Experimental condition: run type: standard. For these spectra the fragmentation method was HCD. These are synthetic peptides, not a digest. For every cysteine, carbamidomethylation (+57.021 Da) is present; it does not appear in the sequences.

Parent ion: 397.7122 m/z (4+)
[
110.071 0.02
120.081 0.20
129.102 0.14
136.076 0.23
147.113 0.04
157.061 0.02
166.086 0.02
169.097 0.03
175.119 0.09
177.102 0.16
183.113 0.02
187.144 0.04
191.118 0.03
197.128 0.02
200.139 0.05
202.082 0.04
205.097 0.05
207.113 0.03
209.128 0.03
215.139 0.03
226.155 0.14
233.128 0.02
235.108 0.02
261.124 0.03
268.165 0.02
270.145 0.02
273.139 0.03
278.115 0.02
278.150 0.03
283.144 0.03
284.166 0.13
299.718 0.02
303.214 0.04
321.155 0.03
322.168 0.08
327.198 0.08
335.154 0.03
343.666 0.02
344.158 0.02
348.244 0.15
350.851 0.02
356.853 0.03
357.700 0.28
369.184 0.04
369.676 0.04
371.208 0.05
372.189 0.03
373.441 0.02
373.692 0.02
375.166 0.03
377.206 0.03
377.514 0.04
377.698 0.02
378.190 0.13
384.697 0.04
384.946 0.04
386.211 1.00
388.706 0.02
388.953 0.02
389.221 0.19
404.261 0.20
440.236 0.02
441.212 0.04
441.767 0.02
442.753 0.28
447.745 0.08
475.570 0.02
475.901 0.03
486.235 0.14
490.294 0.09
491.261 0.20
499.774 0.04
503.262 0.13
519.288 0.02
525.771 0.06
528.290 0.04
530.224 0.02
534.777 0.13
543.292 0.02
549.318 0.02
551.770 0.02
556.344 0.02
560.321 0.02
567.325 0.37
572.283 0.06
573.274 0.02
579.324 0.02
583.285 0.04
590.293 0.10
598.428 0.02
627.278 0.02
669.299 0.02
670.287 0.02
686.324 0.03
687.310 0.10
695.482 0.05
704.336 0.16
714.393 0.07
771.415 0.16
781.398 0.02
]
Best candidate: KPYNSNIGFYTKR
Confidence in the match: 0.99
Alternatives: none
Elemental formula: C73H110N20O20 | Monoisotopic mass: 1586.8205 Da | Backbone bonds with an ion: 11 of 12 | Observed mass: 1586.820 Da
Annotation:
| m/z | ion |
|---|---|
| 120.081 | imm. F |
| 136.076 | imm. Y |
| 175.119 | y1 |
| 177.102 | int GF-CO |
| 202.082 | int NS |
| 205.097 | int GF |
| 209.128 | b2-NH3 |
| 226.155 | b2 |
| 233.128 | int PY-CO |
| 261.124 | int PY |
| 278.115 | int YN |
| 284.166 | y4++ |
| 303.214 | y2 |
| 343.666 | b6-H2O++ |
| 344.158 | b6-NH3++ |
| 357.700 | y5++ |
| 371.208 | b3-H2O |
| 372.189 | b3-NH3 |
| 375.166 | int PYN |
| 377.206 | y6-H2O++ |
| 377.698 | y6-NH3++ |
| 386.211 | y6++ |
| 389.221 | b3 |
| 404.261 | y3 |
| 442.753 | y7++ |
| 486.235 | b4-NH3 |
| 491.261 | y8-NH3++ |
| 499.774 | y8++ |
| 503.262 | b4 |
| 534.777 | y9-NH3++ |
| 543.292 | y9++ |
| 549.318 | y4-H2O |
| 567.325 | y4 |
| 572.283 | b5-H2O |
| 590.293 | b5 |
| 686.324 | b6-H2O |
| 687.310 | b6-NH3 |
| 704.336 | b6 |
| 714.393 | y5 |
| 771.415 | y6 |